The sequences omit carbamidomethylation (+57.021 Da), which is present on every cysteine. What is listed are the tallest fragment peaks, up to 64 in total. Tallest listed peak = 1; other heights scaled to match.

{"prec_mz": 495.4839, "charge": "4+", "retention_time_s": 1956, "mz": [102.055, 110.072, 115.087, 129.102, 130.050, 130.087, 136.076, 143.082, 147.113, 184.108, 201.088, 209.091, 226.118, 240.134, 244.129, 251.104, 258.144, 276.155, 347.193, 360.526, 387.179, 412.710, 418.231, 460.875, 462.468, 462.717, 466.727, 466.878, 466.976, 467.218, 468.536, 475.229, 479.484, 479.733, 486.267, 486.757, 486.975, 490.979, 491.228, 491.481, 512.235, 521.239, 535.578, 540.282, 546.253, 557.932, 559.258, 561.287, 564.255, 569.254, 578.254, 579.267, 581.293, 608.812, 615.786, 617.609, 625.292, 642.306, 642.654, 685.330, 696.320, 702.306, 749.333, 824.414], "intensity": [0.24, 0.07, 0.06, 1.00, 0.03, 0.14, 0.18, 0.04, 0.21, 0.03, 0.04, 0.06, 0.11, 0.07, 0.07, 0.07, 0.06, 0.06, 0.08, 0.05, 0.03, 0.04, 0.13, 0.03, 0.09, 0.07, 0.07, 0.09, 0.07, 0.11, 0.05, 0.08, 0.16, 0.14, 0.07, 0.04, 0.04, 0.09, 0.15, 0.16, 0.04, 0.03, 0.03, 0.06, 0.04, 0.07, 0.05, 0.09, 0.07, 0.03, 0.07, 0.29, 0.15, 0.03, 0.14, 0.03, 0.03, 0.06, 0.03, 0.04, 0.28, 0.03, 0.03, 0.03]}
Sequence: DKTM[Oxidation]EKGGEYKDYAAEK
How sure: secure
Also possible: none in contention
Modifications: oxidation on M4 | Elemental formula: C84H131N21O32S | Calculated monoisotopic mass: 1977.8990 Da | Precursor mass error: +3.8 ppm | Share of listed intensity explained: 72% | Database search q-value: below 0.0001 | Order not fixed by the main ion series: T3-K6, G7-Y10
Peak annotations: 147.11 y1 +K, 276.16 y2 +E, 347.19 y3 +A, 418.23 y4 +A, 581.29 y5 +Y, 696.32 y6 +D, 824.41 y7 +K, 412.71 y7 2+, 615.79 y11 2+, 579.27 y15 3+, 466.73 y16 4+ +K, 244.13 b2 +DK, 578.25 b10 2+, 642.31 b11 2+ +K, 466.88 b12 3+ +D, 521.24 b13 3+ +Y, 129.10 y1-H2O, 130.09 y1-NH3, 258.14 y2-H2O, 226.12 b2-H2O, 479.48 precursor-CH4SO 4+, 490.98 precursor-H2O 4+, 491.23 precursor-NH3 4+, 115.09 int(AA-CO), 143.08 int(AA), 201.09 int(AE), 102.06 immonium E, 136.08 immonium Y, 466.98 y16 4+ isotope, 479.73 precursor-CH4SO 4+ isotope, 491.48 precursor-NH3 4+ isotope

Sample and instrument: Bead-beating lysis in 5% SDS, S-Trap digestion with trypsin, 1 µg peptides on 75 cm PepMap C18 nanoLC, 140 min gradient, Orbitrap Exploris 480 DDA top-15. The sample: material: tempeh; extract: SDS lysate, S-Trap tryptic peptides. Proteolytic enzyme: trypsin. The instrument was Orbitrap Exploris 480, and the fragmentation method was HCD.